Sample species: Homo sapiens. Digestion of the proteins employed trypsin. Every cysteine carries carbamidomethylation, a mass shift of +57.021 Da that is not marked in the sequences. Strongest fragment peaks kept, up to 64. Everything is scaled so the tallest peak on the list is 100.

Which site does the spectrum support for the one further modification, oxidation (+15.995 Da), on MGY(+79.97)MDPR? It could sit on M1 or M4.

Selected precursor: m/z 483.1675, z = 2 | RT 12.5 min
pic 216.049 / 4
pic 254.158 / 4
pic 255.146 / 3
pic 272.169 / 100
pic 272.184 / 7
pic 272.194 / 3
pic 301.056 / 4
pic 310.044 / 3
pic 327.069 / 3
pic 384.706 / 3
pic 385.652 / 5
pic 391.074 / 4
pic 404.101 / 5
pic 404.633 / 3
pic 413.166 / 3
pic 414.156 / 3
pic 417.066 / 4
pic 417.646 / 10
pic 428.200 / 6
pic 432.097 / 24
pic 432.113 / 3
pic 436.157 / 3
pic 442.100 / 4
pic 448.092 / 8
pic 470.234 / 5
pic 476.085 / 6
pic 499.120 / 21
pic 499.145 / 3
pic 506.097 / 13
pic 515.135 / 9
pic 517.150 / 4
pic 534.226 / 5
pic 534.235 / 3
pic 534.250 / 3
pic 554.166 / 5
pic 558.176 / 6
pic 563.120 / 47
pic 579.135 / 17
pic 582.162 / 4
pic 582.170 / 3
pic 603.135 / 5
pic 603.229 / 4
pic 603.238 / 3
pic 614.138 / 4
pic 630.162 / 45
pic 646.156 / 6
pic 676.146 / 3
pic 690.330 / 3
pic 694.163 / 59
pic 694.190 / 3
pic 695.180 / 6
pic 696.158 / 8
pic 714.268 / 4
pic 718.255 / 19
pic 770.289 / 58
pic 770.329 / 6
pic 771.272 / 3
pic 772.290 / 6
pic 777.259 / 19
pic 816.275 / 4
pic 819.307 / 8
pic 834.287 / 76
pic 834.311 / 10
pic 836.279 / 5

The ion evidence from b3 at 432.097, y5 at 777.259 and y6 at 834.287 matches a modified M4 and not a modification on M1. The peptide is MGY(+79.97)M(+15.99)DPR; the site is M4.

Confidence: 0.99
Peaks accounted for: 272.169 (y2) | 834.287 (y6) | 694.163 (b5) | 770.289 (y6-CH4SO) | 563.120 (internal-GY(+79.97)M(+15.99)D) | 630.162 (b5-CH4SO) | 432.097 (b3) | 777.259 (y5) | 579.135 (b4) | 506.097 (internal-Y(+79.97)M(+15.99)D) | 417.646 (y6²⁺) | 515.135 (b4-CH4SO) | 448.092 (internal-GY(+79.97)M(+15.99)) | 470.234 (y4-CH4SO) | 404.101 (a3) | 816.275 (y6-H2O) | 391.074 (internal-Y(+79.97)M(+15.99)) | 301.056 (internal-GY(+79.97)) | 676.146 (b5-H2O) | 255.146 (y2-NH3) | 534.235 (y4)